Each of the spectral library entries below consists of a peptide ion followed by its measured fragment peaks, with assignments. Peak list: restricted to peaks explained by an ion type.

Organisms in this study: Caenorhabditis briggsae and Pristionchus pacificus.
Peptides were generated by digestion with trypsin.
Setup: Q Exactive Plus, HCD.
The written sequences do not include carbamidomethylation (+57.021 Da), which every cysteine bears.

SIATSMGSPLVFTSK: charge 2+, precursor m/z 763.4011
120.0813 (44) immonium F
129.1026 (69) y1-H2O
145.0972 (93) int AT-CO
147.1129 (51) y1
155.0813 (38) int AT-H2O
161.0919 (29) int TS-CO
171.0765 (53) int TS-H2O
173.0927 (168) int AT
173.1287 (1000) a2
189.0874 (42) int TS
191.0850 (41) int SM-CO
201.1236 (899) b2
211.1447 (24) int PL
216.1339 (29) y2-H2O
219.0802 (30) int SM
224.1032 (43) int GSP-H2O
234.1450 (124) y2
242.1136 (146) int GSP
254.1498 (36) b3-H2O
260.1250 (44) int ATS
272.1607 (419) b3
310.2132 (30) int PLV
335.1929 (176) y3
355.1979 (99) b4-H2O
373.1554 (27) int MGSP
373.2076 (154) b4
442.2297 (191) b5-H2O
460.2414 (43) b5
464.2499 (25) y4-H2O
482.2613 (362) y4
568.2948 (62) y11-H2O++
573.2707 (70) b6-H2O
581.3295 (99) y5
654.3365 (151) y13-H2O++
717.3259 (28) b8-H2O
754.3982 (69) prec-H2O++
791.4672 (416) y7
878.4989 (198) y8
917.5117 (40) y9-H2O
935.5203 (776) y9
1066.5621 (346) y10
1135.5895 (33) y11-H2O
1153.5939 (432) y11
1254.6405 (257) y12
1307.6637 (33) y13-H2O
1325.6782 (240) y13
Conf.: 99%

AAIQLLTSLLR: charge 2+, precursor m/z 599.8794
84.0450 (48) immonium Q-NH3
86.0971 (1000) immonium L/I
101.0715 (82) immonium Q
115.0870 (49) a2
143.0817 (96) b2
157.1338 (26) int AI-CO
175.1193 (92) y1
185.1289 (34) int AI
214.1552 (36) int IQ-CO
242.1499 (297) int IQ
256.1657 (195) b3
288.2037 (36) y2
313.1871 (58) int AIQ
314.2078 (24) int SLL
355.2336 (66) int IQL
367.1978 (39) b4-NH3
384.2241 (144) b4
401.2872 (33) y3
426.2712 (26) int AIQL
463.2951 (167) y8-H2O++
469.3143 (39) a5
472.3026 (39) y8++
480.2831 (34) b5-NH3
488.3202 (140) y4
497.3087 (80) b5
528.8420 (32) y9++
589.3671 (326) y5
610.3920 (24) b6
702.4531 (473) y6
815.5360 (484) y7
926.5692 (75) y8-NH3
943.5958 (402) y8
1056.6708 (40) y9
Conf.: 99%

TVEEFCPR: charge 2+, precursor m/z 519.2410
72.0816 (116) immonium V
74.0610 (57) a1
84.0451 (54) immonium E-H2O
102.0555 (81) immonium E
120.0810 (131) immonium F
173.1286 (1000) a2
175.1194 (82) y1
201.1235 (297) b2
272.1709 (110) y2
330.1664 (33) b3
579.2715 (92) y4
708.3085 (118) y5
837.3558 (563) y6
Conf.: 98%

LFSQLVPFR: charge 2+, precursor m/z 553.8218
86.0971 (906) immonium L/I
101.0714 (61) immonium Q
120.0811 (683) immonium F
175.1190 (131) y1
185.1652 (27) int LV-CO
198.0880 (29) int SQ-H2O
213.1599 (23) int LV
216.0978 (218) int SQ
233.1649 (1000) a2
235.1082 (44) int FS
261.1599 (418) b2
329.1826 (125) int SQL
345.1556 (25) int FSQ-H2O
348.1908 (61) b3
363.1663 (43) int FSQ
380.2294 (32) y6++
402.2144 (74) y3-NH3
414.7392 (24) y7-H2O++
415.2354 (38) y7-NH3++
419.2403 (644) y3
428.2516 (37) int SQLV
458.2397 (35) b4-H2O
476.2496 (62) b4
488.2747 (53) y8-H2O++
518.3092 (427) y4
544.8180 (48) prec-H2O++
561.3408 (27) a5
589.3350 (29) b5
631.3929 (460) y5
742.4253 (34) y6-NH3
759.4505 (169) y6
828.4683 (28) y7-H2O
829.4542 (38) y7-NH3
846.4835 (931) y7
993.5523 (130) y8
Conf.: 99%

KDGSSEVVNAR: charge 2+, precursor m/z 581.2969
84.0815 (1000) immonium K-NH3
101.1079 (246) a1
112.0879 (83) immonium R-NH3
158.0923 (66) y1-NH3
175.1193 (195) y1
226.1175 (266) b2-H2O
227.1034 (78) b2-NH3
244.1291 (225) b2
301.1494 (75) b3
360.1967 (68) y3
459.2716 (97) y4
558.3403 (83) y5
572.2939 (427) prec-H2O++
572.7902 (556) prec-NH3++
687.3791 (108) y6
774.4090 (128) y7
916.4294 (66) b9
918.4630 (438) y9
1033.4907 (691) y10
Conf.: 99%

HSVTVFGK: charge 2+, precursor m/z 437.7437
72.0816 (394) immonium V
74.0609 (100) immonium T
84.0815 (402) immonium K-NH3
110.0717 (906) immonium H
120.0811 (1000) immonium F
129.1026 (518) y1-H2O
130.0867 (243) y1-NH3
147.1129 (448) y1
186.1241 (74) y2-H2O
204.1345 (262) y2
225.0990 (154) b2
351.2036 (162) y3
428.7397 (244) prec-H2O++
506.2725 (87) b5-H2O
524.2822 (81) b5
737.4158 (108) y7
Conf.: 98%